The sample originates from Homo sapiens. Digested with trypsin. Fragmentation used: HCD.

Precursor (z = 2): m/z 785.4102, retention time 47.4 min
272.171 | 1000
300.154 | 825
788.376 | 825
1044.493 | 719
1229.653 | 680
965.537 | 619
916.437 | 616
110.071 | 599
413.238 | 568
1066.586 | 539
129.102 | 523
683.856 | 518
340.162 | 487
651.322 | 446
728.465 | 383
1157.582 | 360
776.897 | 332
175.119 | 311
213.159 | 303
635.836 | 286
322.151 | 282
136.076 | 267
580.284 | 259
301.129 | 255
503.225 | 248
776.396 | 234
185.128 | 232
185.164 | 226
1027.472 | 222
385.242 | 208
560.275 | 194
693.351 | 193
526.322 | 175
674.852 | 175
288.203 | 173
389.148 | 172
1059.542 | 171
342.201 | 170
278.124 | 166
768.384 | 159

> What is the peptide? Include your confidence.
ALDLLQQHANQYR, 99%

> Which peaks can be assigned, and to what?
110.071 -> H immonium, 136.076 -> Y immonium, 175.119 -> y1, 185.128 -> b2, 300.154 -> b3, 342.201 -> int(LDL), 385.242 -> a4, 413.238 -> b4, 526.322 -> b5, 580.284 -> y4, 635.836 -> y10^2, 651.322 -> y5, 693.351 -> y11^2, 776.396 -> precursor-H2O^2, 776.897 -> precursor-NH3^2, 788.376 -> y6, 916.437 -> y7, 1027.472 -> y8-NH3, 1044.493 -> y8, 1157.582 -> y9

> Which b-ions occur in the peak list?
b2, b3, b4 and b5.

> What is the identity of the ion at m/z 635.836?
For m/z 635.836, the assignment is y10^2: the last 10 residues (LLQQHANQYR), charge 2+.

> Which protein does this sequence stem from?
Zinc finger protein 608 (ZNF608, Q9ULD9), residues 1415 to 1427.